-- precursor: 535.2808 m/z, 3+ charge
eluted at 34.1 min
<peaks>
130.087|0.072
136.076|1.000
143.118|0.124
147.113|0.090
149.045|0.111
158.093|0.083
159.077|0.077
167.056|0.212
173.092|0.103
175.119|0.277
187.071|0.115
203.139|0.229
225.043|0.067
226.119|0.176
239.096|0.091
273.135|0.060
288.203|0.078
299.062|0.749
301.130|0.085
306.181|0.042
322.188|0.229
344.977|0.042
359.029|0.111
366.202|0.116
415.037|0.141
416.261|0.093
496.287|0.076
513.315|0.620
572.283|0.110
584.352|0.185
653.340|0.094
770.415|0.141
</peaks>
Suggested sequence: AIHYSVYGEAPQIR 99%
Elemental formula: C73H110N20O21; Calculated monoisotopic mass: 1602.8154 Da; Bond coverage: 8 of 13; Precursor neutral mass: 1602.821 Da; Residues the ladder does not order: A1-H3, Y4-S5, V6-Y7, G8-E9
Peaks accounted for: 136.08 [imm Y] | 513.32 [y4] | 175.12 [y1] | 322.19 [b3] | 584.35 [y5] | 226.12 [int PQ] | 770.42 [y7] | 187.07 [int GE] | 572.28 [b5] | 653.34 [b6-H2O] | 416.26 [y3] | 301.13 [int HY] | 158.09 [y1-NH3] | 288.20 [y2] | 159.08 [int GE-CO] | 496.29 [y4-NH3] | 273.14 [int HY-CO]

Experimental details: Derived from Equus caballus. Synovial fluid treated with hyaluronidase, low-abundance proteins enriched with ProteoMiner beads, on-bead trypsin digestion with RapiGest; nano-LC C18 2 h gradient, Q Exactive HF positive DDA top12 HCD; Progenesis QI label-free quantification. Conditions of this sample: material: synovial fluid; health: osteochondrosis; extract: ProteoMiner low-abundance protein enrichment, on-bead tryptic digest. The proteins underwent trypsin digestion.